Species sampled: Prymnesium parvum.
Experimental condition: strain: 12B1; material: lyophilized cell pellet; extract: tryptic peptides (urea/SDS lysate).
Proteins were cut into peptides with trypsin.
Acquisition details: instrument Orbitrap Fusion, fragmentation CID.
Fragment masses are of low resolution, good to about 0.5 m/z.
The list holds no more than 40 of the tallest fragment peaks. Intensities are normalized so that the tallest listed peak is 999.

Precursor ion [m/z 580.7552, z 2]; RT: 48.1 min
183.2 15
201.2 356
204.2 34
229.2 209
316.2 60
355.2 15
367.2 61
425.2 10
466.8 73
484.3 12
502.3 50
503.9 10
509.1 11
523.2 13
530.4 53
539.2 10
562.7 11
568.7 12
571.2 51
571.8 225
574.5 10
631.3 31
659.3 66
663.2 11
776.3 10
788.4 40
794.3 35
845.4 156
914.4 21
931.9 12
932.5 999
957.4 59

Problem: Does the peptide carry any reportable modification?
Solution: No.

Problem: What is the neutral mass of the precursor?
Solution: The value is 1159.496 Da, the product of (m/z − 1.00728) and 2.

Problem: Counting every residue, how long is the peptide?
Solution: Residue count: 10.

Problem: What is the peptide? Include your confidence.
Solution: DISGEEYYGK (confidence 0.99)

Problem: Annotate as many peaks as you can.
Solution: {"a2": 201.2, "y2": 204.2, "b2": 229.2, "b3": 316.2, "b4-H2O": 355.2, "y3": 367.2, "y8^2+": 466.8, "b5-H2O": 484.3, "b5": 502.3, "y4": 530.4, "p-H2O^2+": 571.8, "b6": 631.3, "y5": 659.3, "b7-H2O": 776.3, "y6": 788.4, "b7": 794.3, "y7": 845.4, "y8-H2O": 914.4, "y8": 932.5, "b8": 957.4}

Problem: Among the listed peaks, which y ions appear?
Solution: y2, y3, y4, y5, y6, y7 and y8.